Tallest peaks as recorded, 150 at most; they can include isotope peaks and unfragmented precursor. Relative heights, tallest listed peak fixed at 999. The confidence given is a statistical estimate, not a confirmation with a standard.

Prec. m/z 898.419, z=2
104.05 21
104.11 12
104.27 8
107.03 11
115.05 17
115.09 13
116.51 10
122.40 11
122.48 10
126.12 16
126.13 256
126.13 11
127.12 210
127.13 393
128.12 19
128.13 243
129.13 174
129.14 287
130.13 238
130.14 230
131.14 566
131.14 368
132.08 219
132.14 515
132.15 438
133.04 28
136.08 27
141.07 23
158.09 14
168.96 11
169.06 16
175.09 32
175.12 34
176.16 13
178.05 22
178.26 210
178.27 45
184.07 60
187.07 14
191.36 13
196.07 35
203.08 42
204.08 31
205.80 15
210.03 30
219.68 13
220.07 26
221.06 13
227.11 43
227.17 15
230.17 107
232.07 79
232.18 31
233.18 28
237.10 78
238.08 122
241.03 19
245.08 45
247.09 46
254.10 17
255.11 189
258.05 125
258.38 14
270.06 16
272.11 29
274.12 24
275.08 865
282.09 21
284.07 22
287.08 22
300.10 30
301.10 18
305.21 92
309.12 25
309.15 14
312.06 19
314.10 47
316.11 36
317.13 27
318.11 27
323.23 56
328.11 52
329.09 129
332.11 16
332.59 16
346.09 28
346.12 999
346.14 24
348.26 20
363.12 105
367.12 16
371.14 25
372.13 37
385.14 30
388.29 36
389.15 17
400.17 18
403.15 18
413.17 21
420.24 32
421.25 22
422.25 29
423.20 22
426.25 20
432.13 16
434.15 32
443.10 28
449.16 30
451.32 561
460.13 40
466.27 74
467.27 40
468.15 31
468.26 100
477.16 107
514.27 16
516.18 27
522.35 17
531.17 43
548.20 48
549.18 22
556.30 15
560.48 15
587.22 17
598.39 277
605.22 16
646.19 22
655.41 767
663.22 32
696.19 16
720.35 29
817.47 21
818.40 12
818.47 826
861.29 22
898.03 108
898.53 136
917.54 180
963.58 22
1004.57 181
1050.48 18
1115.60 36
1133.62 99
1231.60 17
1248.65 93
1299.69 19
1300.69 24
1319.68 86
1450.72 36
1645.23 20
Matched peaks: 451.32 = y1 +K(tmtpro), 598.39 = y2 +F, 655.41 = y3 +G, 818.47 = y4 +Y, 917.54 = y5 +V, 1004.57 = y6 +S, 1133.62 = y7 +E, 1248.65 = y8 +D, 1319.68 = y9 +A, 1450.72 = y10 +M, 275.08 = b2 +NC(cam), 346.12 = b3 +A, 477.16 = b4 +M, 548.20 = b5 +A, 663.22 = b6 +D, 1115.60 = y7-H2O, 258.05 = b2-NH3, 328.11 = b3-H2O, 329.09 = b3-NH3, 460.13 = b4-NH3, 531.17 = b5-NH3, 646.19 = b6-NH3, 861.29 = b8-H2O, 247.09 = a2, 449.16 = a4, 175.09 = internal AM-CO, 187.07 = internal AD, 203.08 = internal AM, 204.08 = internal C(cam)A-CO, 232.07 = internal C(cam)A, 245.08 = internal DE, 274.12 = internal AMA, 314.10 = internal DES-H2O, 316.11 = internal ADE, 318.11 = internal MAD, 332.11 = internal DES, 363.12 = internal C(cam)AM, 389.15 = internal AMAD, 403.15 = internal ADES, 434.15 = internal C(cam)AMA, 104.05 = M immonium, 133.04 = C(cam) immonium, 136.08 = Y immonium, 305.21 = tag ion, 126.12 = reporter ion, 126.13 = reporter ion, 126.13 = reporter ion, 127.12 = reporter ion, 127.13 = reporter ion, 128.12 = reporter ion, 128.13 = reporter ion, 129.13 = reporter ion, 129.14 = reporter ion, 130.13 = reporter ion, 130.14 = reporter ion, 131.14 = reporter ion, 131.14 = reporter ion, 132.14 = reporter ion, 132.15 = reporter ion
First choice: NC(cam)AMADESVYGFK(tmtpro)
Est. probability: 99%
Modifications: carbamidomethylation on C2 and a TMTpro tag on K13; Share of listed intensity explained: 77%; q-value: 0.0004; Protein: Titin (Ttn, A2ASS6); Location: 2774-2786; Neutral mass: 1794.823 Da

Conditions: In terms of species, the sample is from Mus musculus. Cleavage enzyme: trypsin. Measured on Orbitrap Fusion Lumos (HCD).